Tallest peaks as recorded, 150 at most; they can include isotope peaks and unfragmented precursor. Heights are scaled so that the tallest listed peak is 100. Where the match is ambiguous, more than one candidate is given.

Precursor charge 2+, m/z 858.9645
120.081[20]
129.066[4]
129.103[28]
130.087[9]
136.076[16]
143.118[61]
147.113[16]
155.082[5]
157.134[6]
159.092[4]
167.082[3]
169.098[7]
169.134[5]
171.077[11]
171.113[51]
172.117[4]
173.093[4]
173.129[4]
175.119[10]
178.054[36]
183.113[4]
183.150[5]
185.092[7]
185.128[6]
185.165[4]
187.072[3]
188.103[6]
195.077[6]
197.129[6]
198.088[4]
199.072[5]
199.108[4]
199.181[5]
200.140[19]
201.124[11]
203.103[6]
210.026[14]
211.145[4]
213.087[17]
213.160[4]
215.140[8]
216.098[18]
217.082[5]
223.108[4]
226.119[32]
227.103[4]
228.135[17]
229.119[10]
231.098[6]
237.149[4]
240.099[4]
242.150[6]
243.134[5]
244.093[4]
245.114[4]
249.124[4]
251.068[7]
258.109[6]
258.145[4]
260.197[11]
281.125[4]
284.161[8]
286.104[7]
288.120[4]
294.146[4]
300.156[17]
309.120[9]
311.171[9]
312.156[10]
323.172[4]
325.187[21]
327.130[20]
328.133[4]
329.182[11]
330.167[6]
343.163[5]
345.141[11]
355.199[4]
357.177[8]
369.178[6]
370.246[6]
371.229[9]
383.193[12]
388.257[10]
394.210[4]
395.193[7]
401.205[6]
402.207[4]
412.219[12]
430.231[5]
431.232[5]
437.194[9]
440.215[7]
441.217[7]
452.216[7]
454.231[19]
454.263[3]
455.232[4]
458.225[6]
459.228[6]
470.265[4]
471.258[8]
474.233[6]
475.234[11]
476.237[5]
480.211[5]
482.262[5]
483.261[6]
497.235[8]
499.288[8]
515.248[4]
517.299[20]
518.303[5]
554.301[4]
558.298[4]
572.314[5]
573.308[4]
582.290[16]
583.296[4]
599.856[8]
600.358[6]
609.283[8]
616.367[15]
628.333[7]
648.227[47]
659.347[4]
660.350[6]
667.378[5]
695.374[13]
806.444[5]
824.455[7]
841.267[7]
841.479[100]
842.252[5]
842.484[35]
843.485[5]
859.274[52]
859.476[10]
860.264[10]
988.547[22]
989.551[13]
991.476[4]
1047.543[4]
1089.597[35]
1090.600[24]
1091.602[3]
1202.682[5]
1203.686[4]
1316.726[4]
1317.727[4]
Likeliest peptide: AVETNITFPQVEQLK (almost certain)
Formula: C77H125N19O25 | Precursor error: +2.9 ppm | Share of listed intensity explained: 50% | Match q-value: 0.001
Assigned peaks: 120.081 [imm. F]; 129.103 [y_1-H2O]; 130.087 [y_1-NH3]; 143.118 [a_2]; 147.113 [y_1]; 171.113 [b_2]; 172.117 [b_2 isotope]; 260.197 [y_2]; 300.156 [b_3]; 311.171 [int. TNI-H2O]; 312.156 [int. VET-H2O]; 325.187 [int. PQV]; 327.130 [int. ETN-H2O]; 328.133 [int. ETN-H2O isotope]; 329.182 [int. TNI]; 330.167 [int. VET]; 345.141 [int. ETN]; 357.177 [int. QVE]; 370.246 [y_3-H2O]; 371.229 [y_3-NH3]; 383.193 [b_4-H2O]; 388.257 [y_3]; 401.205 [b_4]; 430.231 [int. TNIT]; 454.231 [int. PQVE]; 455.232 [int. PQVE isotope]; 458.225 [int. ETNI]; 470.265 [int. VEQL]; 474.233 [int. TFPQ]; 497.235 [b_5-H2O]; 499.288 [y_4-H2O]; 515.248 [b_5]; 517.299 [y_4]; 518.303 [y_4 isotope]; 582.290 [int. PQVEQ]; 583.296 [int. PQVEQ isotope]; 616.367 [y_5]; 628.333 [b_6]; 695.374 [int. PQVEQL]; 824.455 [y_7-NH3]; 841.479 [y_7]; 842.484 [y_7 isotope]; 843.485 [y_7 2nd isotope]; 988.547 [y_8]; 989.551 [y_8 isotope]; 1089.597 [y_9]; 1090.600 [y_9 isotope]; 1091.602 [y_9 2nd isotope]; 1202.682 [y_10]; 1203.686 [y_10 isotope]; 1316.726 [y_11]; 1317.727 [y_11 isotope]

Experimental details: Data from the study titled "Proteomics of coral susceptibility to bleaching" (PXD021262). Recorded for this sample: organism: Montipora capitata; material: coral tissue and skeletal matrix. Protease: trypsin. Mass spectrometer: Q Exactive. Fragmentation method: HCD.